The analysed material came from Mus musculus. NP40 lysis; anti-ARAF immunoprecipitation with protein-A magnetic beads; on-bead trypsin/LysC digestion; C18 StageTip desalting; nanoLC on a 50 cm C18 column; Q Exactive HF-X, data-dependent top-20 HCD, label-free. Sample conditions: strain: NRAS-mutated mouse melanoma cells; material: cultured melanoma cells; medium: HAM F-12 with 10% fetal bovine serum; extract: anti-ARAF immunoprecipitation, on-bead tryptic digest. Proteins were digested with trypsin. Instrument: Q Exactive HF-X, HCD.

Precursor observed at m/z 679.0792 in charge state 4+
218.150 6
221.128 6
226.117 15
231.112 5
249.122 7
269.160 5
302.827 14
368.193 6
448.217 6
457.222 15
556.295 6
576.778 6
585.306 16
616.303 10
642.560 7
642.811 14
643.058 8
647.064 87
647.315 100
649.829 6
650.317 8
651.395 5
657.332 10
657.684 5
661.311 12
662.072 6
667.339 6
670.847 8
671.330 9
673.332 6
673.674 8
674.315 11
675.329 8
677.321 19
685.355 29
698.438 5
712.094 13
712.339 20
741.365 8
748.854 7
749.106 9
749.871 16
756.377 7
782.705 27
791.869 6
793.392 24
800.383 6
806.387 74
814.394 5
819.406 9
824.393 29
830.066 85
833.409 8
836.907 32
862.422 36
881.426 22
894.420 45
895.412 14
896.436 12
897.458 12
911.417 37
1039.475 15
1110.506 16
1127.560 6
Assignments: 556.295 y4; 585.306 y9(2+); 649.829 y10(2+); 685.355 y11(2+); 749.871 y12(2+); 793.392 y13(2+); 836.907 y14(2+); 894.420 y15(2+); 782.705 y20(3+); 806.387 y21(3+); 830.066 y22(3+); 862.422 y23(3+); 647.064 y23(4+); 881.426 y24(3+); 226.117 b3; 368.193 b5; 677.321 b20(3+); 667.339 y5-17; 741.365 y12-17(2+); 1110.506 b12-18; 647.315 y23(4+) 13C
Candidates, best first:
1. AGPAASRESVDSSEAEERSLQHMLR - 99%
Chemical formula: C109H181N37O42S
Matched intensity: 61%
Cleavages seen: 14 of 24
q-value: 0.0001
Organism: Mus musculus
Neutral mass: 2712.288 Da
Residues whose order the peaks leave open: S6-V10, E17-L20, H22-R25